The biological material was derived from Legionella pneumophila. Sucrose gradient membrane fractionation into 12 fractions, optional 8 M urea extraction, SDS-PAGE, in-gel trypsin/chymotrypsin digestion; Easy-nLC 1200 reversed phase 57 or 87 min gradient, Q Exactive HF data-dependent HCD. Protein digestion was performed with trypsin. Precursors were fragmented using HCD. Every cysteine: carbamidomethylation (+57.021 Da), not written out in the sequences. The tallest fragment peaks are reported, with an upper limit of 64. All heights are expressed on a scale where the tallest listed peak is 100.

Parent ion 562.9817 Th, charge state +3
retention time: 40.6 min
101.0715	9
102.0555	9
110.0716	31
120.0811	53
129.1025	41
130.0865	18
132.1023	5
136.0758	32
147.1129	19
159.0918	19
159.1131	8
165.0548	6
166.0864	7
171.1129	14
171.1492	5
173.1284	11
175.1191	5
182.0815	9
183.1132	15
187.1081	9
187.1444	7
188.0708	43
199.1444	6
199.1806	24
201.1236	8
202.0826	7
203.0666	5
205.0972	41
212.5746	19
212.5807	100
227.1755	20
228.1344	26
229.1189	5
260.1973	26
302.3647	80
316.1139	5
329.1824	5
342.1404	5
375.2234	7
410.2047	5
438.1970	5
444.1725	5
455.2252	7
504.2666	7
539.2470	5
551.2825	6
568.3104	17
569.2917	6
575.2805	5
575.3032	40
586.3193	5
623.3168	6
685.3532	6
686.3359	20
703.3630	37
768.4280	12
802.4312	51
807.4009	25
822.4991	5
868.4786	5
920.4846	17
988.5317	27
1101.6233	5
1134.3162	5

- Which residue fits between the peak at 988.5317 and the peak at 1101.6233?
  The gap comes to 113.0916. The residue that fits is leucine or isoleucine (L/I), residue mass 113.0841.

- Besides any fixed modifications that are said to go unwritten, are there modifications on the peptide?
  No, none.

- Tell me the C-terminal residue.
  That is lysine (K).

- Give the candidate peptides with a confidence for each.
  LNSGTIISVVQAEDLK
Confidence: very strong, 99%

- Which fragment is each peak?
  Imm-Q (101.0715), Imm-E (102.0555), y1-H2O+ (129.1025), y1-NH3+ (130.0865), y1+ (147.1129), b2+ (228.1344), y2+ (260.1973), AED internal (316.1139), y3+ (375.2234), QAED internal (444.1725), b5-H2O+ (455.2252), y4+ (504.2666), b6-H2O+ (568.3104), b6-NH3+ (569.2917), y5+ (575.3032), b6+ (586.3193), y6-H2O+ (685.3532), y6-NH3+ (686.3359), y6+ (703.3630), b8-H2O+ (768.4280), y7+ (802.4312), b9-NH3+ (868.4786), y9+ (988.5317), y10+ (1101.6233)

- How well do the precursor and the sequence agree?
  Referenced to the computed m/z of 562.9806, the error is +2.0 ppm.

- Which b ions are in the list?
  b2 and b6.

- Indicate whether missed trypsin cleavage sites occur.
  None were missed.